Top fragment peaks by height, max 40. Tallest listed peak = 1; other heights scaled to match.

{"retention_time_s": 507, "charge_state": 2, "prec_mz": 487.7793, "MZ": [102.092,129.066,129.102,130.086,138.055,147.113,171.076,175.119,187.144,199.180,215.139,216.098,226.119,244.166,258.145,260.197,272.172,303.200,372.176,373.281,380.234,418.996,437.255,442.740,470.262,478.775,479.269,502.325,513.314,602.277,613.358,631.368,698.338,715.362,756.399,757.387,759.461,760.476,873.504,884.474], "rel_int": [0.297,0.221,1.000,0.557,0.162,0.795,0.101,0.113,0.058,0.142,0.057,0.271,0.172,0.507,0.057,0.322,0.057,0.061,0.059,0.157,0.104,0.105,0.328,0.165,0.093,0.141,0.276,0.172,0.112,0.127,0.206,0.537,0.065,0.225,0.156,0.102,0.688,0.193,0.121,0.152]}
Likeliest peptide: TNKEELLK (confidence 99%)
Modified residues: none; Theoretical neutral mass: 973.5444 Da; Intensity explained: 67%; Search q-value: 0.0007; Residues the ladder does not order: none
Identified fragments: 147.11 [y1] | 260.20 [y2] | 373.28 [y3] | 502.33 [y4] | 631.37 [y5] | 759.46 [y6] | 380.23 [y6++] | 873.50 [y7] | 437.26 [y7++] | 216.10 [b2] | 602.28 [b5] | 715.36 [b6] | 129.10 [y1-H2O] | 130.09 [y1-NH3] | 613.36 [y5-H2O] | 698.34 [b6-NH3] | 478.78 [p-H2O++] | 479.27 [p-NH3++] | 258.15 [internal KE] | 372.18 [internal EEL]

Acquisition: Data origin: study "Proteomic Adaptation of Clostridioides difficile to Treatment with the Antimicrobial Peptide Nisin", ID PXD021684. Sample from Clostridioides difficile 630. Sample details: strain: 630Δerm; genotype: wild type; material: cells; medium: brain heart infusion; treatment: none (control, before nisin); time: 0 min; extract: membrane fraction; method: Q Exactive, top10 DDA. Proteins were cut into peptides with trypsin. Fragmentation = HCD.